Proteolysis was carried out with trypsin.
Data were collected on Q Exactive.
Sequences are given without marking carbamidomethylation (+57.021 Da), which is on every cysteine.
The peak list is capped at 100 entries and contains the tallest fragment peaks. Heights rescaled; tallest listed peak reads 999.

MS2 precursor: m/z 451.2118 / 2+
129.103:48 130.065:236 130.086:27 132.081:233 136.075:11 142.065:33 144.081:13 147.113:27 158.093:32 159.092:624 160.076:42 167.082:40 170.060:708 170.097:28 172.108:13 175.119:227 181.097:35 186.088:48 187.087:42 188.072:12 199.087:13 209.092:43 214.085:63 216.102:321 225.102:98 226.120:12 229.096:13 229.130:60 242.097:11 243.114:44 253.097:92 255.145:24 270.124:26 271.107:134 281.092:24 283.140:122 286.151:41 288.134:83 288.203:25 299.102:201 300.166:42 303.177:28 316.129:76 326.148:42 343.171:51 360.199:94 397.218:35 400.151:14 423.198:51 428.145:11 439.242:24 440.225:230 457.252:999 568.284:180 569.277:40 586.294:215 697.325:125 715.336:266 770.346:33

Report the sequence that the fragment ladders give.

Precursor record: m/z 451.2118 | charge 2+ | neutral mass 900.409 Da.

Reading from the C-terminal end, the y series starts at water plus a proton (19.018):
y1 175.119: +156.101 = R
y2 303.177: +128.058 = Q
y3 360.199: +57.022 = G
y4 457.252: +97.053 = P
y5 586.294: +129.042 = E
y6 715.336: +129.042 = E
From the final y ion to the full peptide (MH+): 186.08 = W

Peptide matched to the spectrum: WEEPGQR, computed mass 900.409 Da.

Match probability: 0.99
Identified fragments: 175.119: y1, 303.177: y2, 360.199: y3, 457.252: y4, 229.130: y4 2+, 586.294: y5, 715.336: y6, 316.129: b2, 158.093: y1-NH3, 286.151: y2-NH3, 343.171: y3-NH3, 439.242: y4-H2O, 440.225: y4-NH3, 568.284: y5-H2O, 697.325: y6-H2O, 288.134: a2, 186.088: internal GQ, 283.140: internal PGQ, 159.092: immonium W